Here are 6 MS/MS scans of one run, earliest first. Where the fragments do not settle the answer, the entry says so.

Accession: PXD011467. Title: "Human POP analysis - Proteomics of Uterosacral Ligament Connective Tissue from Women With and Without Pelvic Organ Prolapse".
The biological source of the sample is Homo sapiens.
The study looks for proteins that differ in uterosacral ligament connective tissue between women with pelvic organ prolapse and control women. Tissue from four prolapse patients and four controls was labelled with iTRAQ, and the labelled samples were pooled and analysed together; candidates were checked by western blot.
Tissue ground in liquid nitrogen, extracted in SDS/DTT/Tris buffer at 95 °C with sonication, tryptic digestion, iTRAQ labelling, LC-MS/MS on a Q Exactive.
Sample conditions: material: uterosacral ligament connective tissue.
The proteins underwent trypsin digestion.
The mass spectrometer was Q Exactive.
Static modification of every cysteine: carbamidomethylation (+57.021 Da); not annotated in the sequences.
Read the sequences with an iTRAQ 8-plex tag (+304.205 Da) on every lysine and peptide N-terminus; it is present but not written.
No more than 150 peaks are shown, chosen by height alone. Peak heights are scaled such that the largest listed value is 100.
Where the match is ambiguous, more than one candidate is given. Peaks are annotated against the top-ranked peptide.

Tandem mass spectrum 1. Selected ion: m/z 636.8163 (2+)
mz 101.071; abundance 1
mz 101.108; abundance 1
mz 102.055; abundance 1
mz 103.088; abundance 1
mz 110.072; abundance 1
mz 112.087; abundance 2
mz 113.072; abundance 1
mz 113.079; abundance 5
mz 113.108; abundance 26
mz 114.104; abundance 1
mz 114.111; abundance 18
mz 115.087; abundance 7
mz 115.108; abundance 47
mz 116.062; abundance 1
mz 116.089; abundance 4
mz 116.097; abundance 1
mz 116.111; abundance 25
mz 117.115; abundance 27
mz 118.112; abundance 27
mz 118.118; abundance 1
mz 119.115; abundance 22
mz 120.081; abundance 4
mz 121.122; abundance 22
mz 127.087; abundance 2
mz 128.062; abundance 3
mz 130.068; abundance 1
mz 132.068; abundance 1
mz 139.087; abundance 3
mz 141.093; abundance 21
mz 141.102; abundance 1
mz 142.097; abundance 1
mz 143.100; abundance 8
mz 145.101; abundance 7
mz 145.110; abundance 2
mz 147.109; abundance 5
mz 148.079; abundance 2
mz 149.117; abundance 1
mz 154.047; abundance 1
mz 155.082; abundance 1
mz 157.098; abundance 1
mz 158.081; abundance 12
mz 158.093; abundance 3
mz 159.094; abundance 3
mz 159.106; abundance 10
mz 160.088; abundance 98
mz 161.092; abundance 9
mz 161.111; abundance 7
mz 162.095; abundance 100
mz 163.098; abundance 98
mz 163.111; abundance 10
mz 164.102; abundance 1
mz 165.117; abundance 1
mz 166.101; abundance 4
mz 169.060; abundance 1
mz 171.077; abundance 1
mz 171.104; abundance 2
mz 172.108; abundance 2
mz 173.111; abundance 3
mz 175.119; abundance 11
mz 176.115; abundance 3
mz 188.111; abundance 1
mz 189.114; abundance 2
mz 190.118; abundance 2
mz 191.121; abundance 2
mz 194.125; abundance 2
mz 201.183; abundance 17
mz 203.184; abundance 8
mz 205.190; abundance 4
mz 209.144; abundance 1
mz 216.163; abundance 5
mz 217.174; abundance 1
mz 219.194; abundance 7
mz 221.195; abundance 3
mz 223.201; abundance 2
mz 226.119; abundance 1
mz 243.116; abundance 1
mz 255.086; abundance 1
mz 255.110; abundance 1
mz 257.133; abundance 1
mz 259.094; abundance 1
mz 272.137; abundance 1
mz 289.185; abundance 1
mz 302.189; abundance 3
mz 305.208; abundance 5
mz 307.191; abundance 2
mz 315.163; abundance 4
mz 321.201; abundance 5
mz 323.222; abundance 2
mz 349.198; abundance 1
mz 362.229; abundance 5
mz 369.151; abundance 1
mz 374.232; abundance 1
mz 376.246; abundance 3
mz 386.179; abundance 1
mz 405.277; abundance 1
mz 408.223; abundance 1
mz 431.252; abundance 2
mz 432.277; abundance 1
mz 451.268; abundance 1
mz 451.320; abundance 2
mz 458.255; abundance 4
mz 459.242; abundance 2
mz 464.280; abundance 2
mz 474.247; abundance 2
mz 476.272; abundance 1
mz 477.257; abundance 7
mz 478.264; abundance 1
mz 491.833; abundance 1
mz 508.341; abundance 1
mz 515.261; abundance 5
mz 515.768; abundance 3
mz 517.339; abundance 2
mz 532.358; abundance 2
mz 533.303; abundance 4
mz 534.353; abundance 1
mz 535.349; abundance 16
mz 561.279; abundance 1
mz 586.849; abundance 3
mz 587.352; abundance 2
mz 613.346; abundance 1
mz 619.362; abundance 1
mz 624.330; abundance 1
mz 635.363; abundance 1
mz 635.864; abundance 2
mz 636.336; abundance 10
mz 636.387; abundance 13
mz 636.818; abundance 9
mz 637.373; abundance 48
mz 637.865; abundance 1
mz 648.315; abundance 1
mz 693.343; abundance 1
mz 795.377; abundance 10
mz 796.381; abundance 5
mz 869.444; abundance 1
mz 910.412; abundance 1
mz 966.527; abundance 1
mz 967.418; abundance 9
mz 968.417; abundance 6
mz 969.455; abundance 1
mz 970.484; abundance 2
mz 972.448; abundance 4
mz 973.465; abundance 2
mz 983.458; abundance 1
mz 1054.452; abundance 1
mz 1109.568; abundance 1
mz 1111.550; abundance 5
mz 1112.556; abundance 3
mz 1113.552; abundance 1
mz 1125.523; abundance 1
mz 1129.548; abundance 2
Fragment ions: 112.087 immonium R-NH3 | 113.108 reporter | 114.104 reporter | 114.111 reporter | 115.108 reporter | 116.111 reporter | 117.115 reporter | 118.112 reporter | 118.118 reporter | 119.115 reporter | 121.122 reporter | 158.093 y1-NH3 | 175.119 y1 | 272.137 y2-NH3 | 362.229 b1 | 386.179 y3-NH3 | 459.242 b2-H2O | 474.247 y4 | 477.257 b2 | 478.264 b2 iso1 | 561.279 y5 | 624.330 b3 | 648.315 y6 | 693.343 b4-H2O | 795.377 y7 | 796.381 y7 iso1 | 869.444 b6 | 910.412 y8 | 983.458 b7
What it could be: {"GDFSSANNR via the M+1 peak": 0.50}

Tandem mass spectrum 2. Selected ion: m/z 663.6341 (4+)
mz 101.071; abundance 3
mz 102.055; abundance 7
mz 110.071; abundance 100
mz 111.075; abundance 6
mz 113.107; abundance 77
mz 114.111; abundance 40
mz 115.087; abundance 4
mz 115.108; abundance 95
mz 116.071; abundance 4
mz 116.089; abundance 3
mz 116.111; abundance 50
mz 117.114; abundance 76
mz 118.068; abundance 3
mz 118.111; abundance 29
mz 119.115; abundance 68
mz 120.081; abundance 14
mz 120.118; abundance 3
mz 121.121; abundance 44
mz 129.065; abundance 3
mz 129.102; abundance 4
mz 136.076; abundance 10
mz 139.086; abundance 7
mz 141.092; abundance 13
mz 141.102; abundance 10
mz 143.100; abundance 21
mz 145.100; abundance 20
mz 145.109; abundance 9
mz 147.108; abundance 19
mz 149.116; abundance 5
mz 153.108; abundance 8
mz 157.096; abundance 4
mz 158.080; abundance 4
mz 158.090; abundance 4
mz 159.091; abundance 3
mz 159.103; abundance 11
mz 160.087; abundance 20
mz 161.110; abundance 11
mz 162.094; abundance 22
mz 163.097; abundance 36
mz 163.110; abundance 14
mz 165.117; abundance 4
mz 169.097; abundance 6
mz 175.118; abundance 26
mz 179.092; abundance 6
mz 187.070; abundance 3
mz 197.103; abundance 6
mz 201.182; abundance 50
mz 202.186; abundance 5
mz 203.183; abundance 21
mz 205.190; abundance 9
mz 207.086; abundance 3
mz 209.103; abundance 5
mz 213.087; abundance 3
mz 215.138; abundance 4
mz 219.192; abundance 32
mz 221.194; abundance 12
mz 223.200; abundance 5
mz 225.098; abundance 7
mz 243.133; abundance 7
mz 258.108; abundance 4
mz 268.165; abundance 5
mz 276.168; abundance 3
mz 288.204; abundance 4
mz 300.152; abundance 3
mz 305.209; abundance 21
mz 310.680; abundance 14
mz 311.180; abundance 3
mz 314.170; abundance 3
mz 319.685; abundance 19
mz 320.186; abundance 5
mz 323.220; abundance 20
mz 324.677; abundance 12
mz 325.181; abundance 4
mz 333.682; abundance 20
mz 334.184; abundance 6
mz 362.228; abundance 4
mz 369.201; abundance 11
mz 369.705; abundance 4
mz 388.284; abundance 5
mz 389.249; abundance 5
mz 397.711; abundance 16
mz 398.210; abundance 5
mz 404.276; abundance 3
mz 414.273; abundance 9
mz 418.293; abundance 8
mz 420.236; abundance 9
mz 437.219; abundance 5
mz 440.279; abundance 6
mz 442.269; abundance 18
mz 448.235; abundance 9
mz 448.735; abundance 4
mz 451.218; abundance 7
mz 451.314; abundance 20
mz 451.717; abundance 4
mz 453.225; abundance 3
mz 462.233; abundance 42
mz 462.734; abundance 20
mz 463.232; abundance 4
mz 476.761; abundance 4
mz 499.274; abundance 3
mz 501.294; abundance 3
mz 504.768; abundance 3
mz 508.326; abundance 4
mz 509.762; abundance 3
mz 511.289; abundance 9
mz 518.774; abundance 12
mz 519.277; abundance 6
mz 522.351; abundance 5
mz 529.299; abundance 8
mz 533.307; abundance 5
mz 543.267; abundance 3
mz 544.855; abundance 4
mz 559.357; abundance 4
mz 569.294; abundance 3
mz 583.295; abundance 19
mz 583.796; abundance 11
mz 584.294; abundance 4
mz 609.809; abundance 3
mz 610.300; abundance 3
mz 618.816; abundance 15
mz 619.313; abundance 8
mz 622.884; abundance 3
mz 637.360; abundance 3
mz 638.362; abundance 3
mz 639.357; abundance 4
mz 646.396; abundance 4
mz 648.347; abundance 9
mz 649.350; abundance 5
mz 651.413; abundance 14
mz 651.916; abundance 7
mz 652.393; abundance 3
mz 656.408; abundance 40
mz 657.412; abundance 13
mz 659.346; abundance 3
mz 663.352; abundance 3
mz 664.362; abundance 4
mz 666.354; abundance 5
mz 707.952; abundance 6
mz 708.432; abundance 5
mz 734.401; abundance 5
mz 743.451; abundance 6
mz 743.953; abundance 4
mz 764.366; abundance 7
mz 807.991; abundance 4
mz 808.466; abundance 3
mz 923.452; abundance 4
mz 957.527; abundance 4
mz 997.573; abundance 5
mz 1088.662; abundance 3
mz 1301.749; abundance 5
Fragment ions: 102.055 immonium E | 110.071 immonium H | 111.075 immonium H iso1 | 113.107 reporter | 114.111 reporter | 115.108 reporter | 116.111 reporter | 117.114 reporter | 118.111 reporter | 119.115 reporter | 120.118 reporter | 121.121 reporter | 158.090 y1-NH3 | 175.118 y1 | 258.108 internal-AGE | 268.165 internal-PAV | 276.168 y2 | 300.152 internal-GEL | 305.209 tag ion | 314.170 internal-LEA | 324.677 b3-H2O²⁺ | 325.181 b3-H2O²⁺ iso1 | 333.682 b3²⁺ | 334.184 b3²⁺ iso1 | 369.201 b4²⁺ | 369.705 b4²⁺ iso1 | 389.249 y3 | 397.711 b5²⁺ | 398.210 b5²⁺ iso1 | 414.273 a1 | 442.269 b1 | 453.225 b6-H2O²⁺ | 462.233 b6²⁺ | 462.734 b6²⁺ iso1 | 463.232 b6²⁺ iso2 | 511.289 b2-H2O | 518.774 b7²⁺ | 519.277 b7²⁺ iso1 | 529.299 b2 | 544.855 y7²⁺ | 559.357 y5 | 583.295 b8²⁺ | 583.796 b8²⁺ iso1 | 584.294 b8²⁺ iso2 | 609.809 b9-H2O²⁺ | 618.816 b9²⁺ | 619.313 b9²⁺ iso1 | 648.347 b3-H2O | 649.350 b3-H2O iso1 | 651.413 y10²⁺ | 651.916 y10²⁺ iso1 | 656.408 y6 | 657.412 y6 iso1 | 666.354 b3 | 707.952 y11²⁺ | 807.991 y13²⁺ | 923.452 b6
What it could be: {"HSHAGELEALGGVKPAVLTR via the M+1 peak": 0.99}
Cleavages seen: 16 of 19 | Protein's organism: Homo sapiens

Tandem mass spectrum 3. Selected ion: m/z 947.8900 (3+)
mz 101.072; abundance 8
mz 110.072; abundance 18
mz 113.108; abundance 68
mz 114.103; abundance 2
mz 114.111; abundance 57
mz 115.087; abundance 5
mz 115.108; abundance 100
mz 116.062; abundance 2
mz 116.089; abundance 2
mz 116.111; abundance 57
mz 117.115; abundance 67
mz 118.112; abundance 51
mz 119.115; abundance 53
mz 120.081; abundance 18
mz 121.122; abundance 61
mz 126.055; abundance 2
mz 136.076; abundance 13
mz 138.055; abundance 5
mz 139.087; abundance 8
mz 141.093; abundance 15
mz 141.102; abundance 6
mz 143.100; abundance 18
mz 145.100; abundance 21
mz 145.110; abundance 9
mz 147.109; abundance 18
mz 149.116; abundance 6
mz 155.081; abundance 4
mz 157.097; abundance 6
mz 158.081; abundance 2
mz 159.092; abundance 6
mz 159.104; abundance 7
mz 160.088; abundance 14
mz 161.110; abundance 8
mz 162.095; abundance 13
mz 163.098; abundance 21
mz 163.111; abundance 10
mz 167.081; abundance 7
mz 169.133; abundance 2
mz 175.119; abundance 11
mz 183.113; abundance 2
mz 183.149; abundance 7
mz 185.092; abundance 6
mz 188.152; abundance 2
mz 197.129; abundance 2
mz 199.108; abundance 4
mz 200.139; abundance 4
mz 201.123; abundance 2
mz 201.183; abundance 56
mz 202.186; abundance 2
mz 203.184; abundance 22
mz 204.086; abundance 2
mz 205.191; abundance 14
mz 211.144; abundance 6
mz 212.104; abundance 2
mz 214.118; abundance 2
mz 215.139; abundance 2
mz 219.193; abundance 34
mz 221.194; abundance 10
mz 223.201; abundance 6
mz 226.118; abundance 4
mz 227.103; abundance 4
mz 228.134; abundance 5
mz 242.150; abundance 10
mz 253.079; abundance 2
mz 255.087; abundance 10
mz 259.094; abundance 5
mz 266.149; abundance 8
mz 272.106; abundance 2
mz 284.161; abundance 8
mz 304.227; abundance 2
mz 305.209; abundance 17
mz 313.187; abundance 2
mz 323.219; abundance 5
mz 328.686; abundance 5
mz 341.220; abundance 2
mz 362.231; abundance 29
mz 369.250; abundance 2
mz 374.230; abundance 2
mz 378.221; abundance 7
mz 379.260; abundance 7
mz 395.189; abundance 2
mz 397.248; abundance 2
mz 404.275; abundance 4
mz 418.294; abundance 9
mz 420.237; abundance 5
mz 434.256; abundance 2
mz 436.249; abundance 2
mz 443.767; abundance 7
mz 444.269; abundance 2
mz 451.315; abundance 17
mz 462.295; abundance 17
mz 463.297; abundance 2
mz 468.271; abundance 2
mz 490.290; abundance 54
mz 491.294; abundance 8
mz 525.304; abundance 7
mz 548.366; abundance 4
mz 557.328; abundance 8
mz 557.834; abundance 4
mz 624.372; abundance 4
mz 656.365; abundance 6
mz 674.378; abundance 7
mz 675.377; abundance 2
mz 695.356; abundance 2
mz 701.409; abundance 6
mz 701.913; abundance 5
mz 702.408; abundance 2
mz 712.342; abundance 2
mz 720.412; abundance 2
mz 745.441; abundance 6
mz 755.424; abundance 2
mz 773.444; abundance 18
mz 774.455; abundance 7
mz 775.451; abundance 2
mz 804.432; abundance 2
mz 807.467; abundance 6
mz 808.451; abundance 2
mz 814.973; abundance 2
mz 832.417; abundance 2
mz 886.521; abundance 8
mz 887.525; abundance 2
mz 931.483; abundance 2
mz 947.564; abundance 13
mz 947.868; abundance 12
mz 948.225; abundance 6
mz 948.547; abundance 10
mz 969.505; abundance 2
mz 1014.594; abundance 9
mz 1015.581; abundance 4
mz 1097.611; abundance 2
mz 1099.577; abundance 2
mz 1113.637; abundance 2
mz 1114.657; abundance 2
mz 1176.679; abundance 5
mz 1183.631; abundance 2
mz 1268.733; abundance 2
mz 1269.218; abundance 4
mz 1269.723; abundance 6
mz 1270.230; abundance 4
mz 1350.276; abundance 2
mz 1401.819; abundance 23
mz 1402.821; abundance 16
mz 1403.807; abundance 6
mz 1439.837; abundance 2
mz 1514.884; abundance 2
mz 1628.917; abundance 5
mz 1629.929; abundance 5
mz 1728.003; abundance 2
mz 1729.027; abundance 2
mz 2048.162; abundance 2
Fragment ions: 101.072 immonium Q | 113.108 reporter | 114.103 reporter | 114.111 reporter | 115.108 reporter | 116.111 reporter | 117.115 reporter | 118.112 reporter | 119.115 reporter | 121.122 reporter | 266.149 internal-PSV-H2O | 284.161 internal-PSV | 305.209 tag ion | 313.187 internal-VVN | 362.231 b1 | 451.315 y1 | 462.295 a2 | 463.297 a2 iso1 | 490.290 b2 | 491.294 b2 iso1 | 525.304 internal-PSVLQ | 624.372 internal-PSVLQV | 656.365 b4-H2O | 674.378 b4 | 675.377 b4 iso1 | 701.409 y9²⁺ | 701.913 y9²⁺ iso1 | 702.408 y9²⁺ iso2 | 745.441 a5 | 755.424 b5-H2O | 773.444 b5 | 807.467 y4 | 814.973 y11²⁺ | 886.521 b6 | 887.525 b6 iso1 | 1014.594 b7 | 1113.637 b8 | 1401.819 y9 | 1402.821 y9 iso1 | 1439.837 b11 | 1514.884 y10 | 1628.917 y11 | 1629.929 y11 iso1 | 1728.003 y12
What it could be: {"GQPSVLQVVNLPIVERPVCK via the M+1 peak": 0.95, "GQPSVLQVVN[+0.9840]LPIVERPVCK": 0.05}
Either deamidation, or the instrument picked a heavier isotope.
Cleavages seen: 12 of 19 | Protein's organism: Homo sapiens

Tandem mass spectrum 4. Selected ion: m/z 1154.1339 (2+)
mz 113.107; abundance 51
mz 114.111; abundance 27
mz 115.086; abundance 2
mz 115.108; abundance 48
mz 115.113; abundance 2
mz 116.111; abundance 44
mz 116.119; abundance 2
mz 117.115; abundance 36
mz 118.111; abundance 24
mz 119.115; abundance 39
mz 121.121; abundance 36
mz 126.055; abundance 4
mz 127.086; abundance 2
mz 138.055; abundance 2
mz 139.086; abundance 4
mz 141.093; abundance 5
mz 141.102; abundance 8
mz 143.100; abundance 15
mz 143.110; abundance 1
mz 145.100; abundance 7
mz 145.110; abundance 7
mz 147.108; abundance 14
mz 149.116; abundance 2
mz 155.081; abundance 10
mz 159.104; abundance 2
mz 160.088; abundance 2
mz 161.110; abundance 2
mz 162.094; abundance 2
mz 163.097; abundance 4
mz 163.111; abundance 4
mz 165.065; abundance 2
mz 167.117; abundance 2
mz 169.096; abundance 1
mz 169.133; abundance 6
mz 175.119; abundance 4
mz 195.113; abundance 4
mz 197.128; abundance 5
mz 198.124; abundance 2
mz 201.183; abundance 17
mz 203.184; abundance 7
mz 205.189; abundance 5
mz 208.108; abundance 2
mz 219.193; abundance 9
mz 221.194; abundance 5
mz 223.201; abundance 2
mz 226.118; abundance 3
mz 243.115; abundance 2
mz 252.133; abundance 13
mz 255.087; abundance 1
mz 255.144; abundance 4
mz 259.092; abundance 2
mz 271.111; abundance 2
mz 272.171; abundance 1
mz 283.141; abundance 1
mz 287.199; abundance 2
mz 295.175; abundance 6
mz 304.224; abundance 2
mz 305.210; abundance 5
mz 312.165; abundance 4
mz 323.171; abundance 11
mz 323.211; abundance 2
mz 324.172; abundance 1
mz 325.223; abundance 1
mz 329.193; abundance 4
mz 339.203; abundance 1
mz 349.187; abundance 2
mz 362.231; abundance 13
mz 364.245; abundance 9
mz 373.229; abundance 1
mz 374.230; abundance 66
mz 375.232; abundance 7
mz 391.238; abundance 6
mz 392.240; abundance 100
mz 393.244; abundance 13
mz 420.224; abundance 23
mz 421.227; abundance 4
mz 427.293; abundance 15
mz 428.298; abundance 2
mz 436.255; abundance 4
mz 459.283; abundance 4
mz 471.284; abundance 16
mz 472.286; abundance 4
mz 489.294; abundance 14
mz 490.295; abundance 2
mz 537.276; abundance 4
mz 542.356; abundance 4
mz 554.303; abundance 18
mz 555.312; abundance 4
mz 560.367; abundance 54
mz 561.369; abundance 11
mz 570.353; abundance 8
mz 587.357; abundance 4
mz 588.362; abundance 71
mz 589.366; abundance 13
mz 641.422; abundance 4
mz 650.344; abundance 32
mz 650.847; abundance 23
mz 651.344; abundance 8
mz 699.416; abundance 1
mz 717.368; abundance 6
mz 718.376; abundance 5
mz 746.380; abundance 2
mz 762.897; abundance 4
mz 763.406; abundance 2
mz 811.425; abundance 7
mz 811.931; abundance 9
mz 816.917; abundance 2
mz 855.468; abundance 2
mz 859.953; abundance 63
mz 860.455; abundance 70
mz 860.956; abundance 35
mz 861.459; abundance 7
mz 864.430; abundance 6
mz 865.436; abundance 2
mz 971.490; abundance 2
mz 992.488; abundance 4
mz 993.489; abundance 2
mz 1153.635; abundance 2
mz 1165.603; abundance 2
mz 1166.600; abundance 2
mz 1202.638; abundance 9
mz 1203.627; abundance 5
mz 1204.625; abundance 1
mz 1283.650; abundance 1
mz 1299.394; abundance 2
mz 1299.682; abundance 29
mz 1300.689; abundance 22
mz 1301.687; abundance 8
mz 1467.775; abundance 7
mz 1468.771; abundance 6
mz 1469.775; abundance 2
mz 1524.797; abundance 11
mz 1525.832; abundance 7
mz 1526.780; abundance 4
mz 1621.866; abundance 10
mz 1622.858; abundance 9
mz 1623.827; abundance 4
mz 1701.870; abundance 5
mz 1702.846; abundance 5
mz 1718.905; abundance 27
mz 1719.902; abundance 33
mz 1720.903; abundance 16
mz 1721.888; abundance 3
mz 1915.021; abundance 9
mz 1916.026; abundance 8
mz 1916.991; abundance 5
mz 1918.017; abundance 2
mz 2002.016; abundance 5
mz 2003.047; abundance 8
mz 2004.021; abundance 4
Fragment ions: 113.107 reporter | 114.111 reporter | 115.108 reporter | 115.113 reporter | 116.111 reporter | 116.119 reporter | 117.115 reporter | 118.111 reporter | 119.115 reporter | 121.121 reporter | 127.086 internal-PG-CO | 141.102 internal-PA-CO | 155.081 internal-PG | 167.117 internal-PP-CO | 169.096 internal-PA | 169.133 internal-PV-CO | 175.119 y1 | 195.113 internal-PP | 197.128 internal-PV | 198.124 internal-PQ-CO | 226.118 internal-PQ | 252.133 internal-PPG | 255.144 y2-NH3 | 272.171 y2 | 283.141 internal-PQG | 305.210 tag ion | 312.165 y3-NH3 | 323.171 internal-PGPA | 324.172 internal-PGPA iso1 | 329.193 y3 | 339.203 internal-PLQ | 349.187 internal-PPGP | 364.245 a1 | 392.240 b1 | 393.244 b1 iso1 | 420.224 internal-PPGPA | 421.227 internal-PPGPA iso1 | 436.255 internal-PPLQ | 471.284 b2-H2O | 472.286 b2-H2O iso1 | 489.294 b2 | 490.295 b2 iso1 | 537.276 y5-NH3 | 554.303 y5 | 555.312 y5 iso1 | 560.367 a3 | 561.369 a3 iso1 | 570.353 b3-H2O | 588.362 b3 | 589.366 b3 iso1 | 650.344 y11²⁺ | 650.847 y11²⁺ iso1 | 651.344 y11²⁺ iso2 | 717.368 y6 | 718.376 y6 iso1 | 762.897 y14²⁺ | 811.425 y15²⁺ | 811.931 y15²⁺ iso1 | 859.953 y16²⁺ | 860.455 y16²⁺ iso1 | 860.956 y16²⁺ iso2 | 861.459 y16²⁺ iso3 | 864.430 y7 | 865.436 y7 iso1 | 992.488 y8 | 993.489 y8 iso1 | 1153.635 precursor²⁺ | 1202.638 y10 | 1299.682 y11 | 1300.689 y11 iso1 | 1301.687 y11 iso2 | 1467.775 y13 | 1468.771 y13 iso1 | 1469.775 y13 iso2 | 1524.797 y14 | 1621.866 y15 | 1622.858 y15 iso1 | 1701.870 y16-NH3 | 1718.905 y16 | 1719.902 y16 iso1 | 1720.903 y16 iso2 | 1915.021 y18 | 1916.026 y18 iso1
What it could be: {"SPVPPGPAPPLQFYPQGPR via the M+1 peak": 0.99}
Cleavages seen: 15 of 18 | Protein's organism: Homo sapiens

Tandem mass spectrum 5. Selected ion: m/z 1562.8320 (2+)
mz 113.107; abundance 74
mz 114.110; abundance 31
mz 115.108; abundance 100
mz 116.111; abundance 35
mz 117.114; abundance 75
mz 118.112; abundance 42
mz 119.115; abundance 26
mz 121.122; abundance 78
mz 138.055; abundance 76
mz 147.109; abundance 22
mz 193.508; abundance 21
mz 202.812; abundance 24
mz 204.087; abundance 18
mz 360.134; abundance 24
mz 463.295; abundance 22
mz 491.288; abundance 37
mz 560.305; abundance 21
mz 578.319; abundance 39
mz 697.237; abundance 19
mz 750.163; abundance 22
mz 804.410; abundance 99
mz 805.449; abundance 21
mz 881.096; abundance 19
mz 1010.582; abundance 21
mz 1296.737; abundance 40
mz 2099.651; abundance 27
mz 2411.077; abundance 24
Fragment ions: 113.107 reporter | 114.110 reporter | 115.108 reporter | 116.111 reporter | 117.114 reporter | 118.112 reporter | 119.115 reporter | 121.122 reporter | 463.295 a1 | 491.288 b1 | 560.305 b2-H2O | 578.319 b2 | 804.410 b4 | 805.449 y7
What it could be: {"WSPELPVCAPIICPPPSIPTFATLR via the M+1 peak": 0.60}

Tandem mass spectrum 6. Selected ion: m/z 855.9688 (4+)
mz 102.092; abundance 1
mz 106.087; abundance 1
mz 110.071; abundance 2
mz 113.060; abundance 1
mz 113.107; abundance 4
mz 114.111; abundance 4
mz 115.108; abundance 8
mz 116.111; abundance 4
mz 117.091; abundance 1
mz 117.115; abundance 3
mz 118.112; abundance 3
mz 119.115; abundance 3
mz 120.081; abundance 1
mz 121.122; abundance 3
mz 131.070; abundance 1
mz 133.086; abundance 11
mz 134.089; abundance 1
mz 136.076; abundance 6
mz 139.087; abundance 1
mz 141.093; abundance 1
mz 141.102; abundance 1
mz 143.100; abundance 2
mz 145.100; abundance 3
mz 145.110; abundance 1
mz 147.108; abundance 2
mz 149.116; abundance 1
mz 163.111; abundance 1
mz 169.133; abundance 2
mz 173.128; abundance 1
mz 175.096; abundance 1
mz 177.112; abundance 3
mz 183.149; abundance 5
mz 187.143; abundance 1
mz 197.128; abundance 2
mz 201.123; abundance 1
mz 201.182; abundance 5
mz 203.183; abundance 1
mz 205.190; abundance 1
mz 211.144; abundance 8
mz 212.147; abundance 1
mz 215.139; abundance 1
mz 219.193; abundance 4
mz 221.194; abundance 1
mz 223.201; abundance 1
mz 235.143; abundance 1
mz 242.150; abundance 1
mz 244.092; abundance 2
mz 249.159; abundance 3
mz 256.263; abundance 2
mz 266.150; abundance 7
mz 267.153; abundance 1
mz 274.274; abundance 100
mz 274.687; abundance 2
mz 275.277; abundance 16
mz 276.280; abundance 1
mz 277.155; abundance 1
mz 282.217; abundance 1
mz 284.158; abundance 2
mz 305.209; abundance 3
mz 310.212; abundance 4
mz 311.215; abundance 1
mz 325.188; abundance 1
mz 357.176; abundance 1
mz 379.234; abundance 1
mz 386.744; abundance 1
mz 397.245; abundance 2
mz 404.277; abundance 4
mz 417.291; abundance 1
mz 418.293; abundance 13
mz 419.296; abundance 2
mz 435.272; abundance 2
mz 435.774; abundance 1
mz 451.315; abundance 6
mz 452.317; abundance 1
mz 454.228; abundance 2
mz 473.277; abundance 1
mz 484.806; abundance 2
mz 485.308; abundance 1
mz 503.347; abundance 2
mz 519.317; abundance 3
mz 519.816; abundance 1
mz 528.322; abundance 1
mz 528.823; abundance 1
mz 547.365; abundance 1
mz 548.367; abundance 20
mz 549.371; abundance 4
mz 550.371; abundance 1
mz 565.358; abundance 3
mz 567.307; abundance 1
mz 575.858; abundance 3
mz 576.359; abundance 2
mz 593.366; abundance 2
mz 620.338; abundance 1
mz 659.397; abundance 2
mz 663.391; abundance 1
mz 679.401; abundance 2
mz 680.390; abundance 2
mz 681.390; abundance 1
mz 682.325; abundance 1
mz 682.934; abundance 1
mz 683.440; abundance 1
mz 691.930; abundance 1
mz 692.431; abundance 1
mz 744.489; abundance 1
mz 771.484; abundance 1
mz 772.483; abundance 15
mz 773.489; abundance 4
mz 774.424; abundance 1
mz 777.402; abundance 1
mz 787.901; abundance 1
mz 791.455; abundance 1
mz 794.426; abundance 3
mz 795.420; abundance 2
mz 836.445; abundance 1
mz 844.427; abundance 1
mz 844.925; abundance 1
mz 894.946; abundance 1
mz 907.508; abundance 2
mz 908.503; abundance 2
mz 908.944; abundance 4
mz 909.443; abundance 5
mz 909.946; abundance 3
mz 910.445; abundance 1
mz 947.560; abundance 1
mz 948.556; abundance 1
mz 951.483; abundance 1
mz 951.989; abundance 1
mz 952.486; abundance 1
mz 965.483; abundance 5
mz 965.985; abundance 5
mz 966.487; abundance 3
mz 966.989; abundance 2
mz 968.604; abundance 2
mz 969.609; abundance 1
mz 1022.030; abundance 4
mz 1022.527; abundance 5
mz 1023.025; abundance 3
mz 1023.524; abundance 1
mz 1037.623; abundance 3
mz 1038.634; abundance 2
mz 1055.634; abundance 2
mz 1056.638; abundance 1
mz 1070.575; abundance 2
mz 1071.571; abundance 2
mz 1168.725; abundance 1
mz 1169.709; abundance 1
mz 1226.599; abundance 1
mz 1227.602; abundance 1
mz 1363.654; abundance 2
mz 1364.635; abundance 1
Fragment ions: 110.071 immonium H | 113.107 reporter | 114.111 reporter | 115.108 reporter | 116.111 reporter | 117.115 reporter | 118.112 reporter | 119.115 reporter | 121.122 reporter | 136.076 immonium Y | 274.687 y2²⁺ | 305.209 tag ion | 310.212 internal-PLV | 311.215 internal-PLV iso1 | 325.188 internal-PLN | 357.176 internal-LNE | 404.277 b1 | 451.315 y1 | 452.317 y1 iso1 | 454.228 internal-PLNE | 503.347 b2 | 548.367 y2 | 549.371 y2 iso1 | 550.371 y2 iso2 | 567.307 internal-PLNEL | 663.391 y3 | 680.390 y9-NH3²⁺ | 682.325 b9²⁺ | 774.424 y4-NH3 | 791.455 y4 | 836.445 b5 | 844.427 b12²⁺ | 844.925 b12²⁺ iso1 | 908.944 b13²⁺ | 909.443 b13²⁺ iso1 | 909.946 b13²⁺ iso2 | 910.445 b13²⁺ iso3 | 965.483 b6 | 966.487 b6 iso1 | 1022.030 b15²⁺ | 1022.527 b15²⁺ iso1 | 1023.025 b15²⁺ iso2 | 1023.524 b15²⁺ iso3 | 1226.599 b8 | 1227.602 b8 iso1 | 1363.654 b9
What it could be: {"VVSMDENFHPLNELIPLVYIQDPK via the M+2 peak": 0.99}
Cleavages seen: 13 of 23 | Protein's organism: Homo sapiens